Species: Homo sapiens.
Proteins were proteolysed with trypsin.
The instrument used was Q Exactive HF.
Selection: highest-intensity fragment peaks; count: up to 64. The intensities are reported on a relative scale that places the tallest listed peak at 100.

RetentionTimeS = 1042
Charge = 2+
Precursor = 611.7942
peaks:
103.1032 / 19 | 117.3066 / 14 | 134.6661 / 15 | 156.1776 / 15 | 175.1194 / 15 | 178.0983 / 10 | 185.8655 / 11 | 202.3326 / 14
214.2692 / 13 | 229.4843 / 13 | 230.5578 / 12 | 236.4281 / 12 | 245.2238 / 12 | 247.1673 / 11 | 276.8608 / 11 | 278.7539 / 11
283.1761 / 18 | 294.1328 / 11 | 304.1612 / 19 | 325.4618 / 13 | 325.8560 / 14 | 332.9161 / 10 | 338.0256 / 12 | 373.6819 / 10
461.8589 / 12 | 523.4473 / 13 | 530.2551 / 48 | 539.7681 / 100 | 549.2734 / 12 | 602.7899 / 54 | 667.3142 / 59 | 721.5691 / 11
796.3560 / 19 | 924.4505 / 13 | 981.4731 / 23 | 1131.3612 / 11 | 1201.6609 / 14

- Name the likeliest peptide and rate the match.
  GSPGKEHPEER - 99%

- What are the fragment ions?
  [(175.12, "y1"), (283.18, "internal PGK"), (304.16, "y2"), (530.26, "y4"), (539.77, "y9^2"), (549.27, "internal PGKEH"), (602.79, "prec-18^2"), (667.31, "y5"), (796.36, "y6"), (924.45, "y7"), (981.47, "y8")]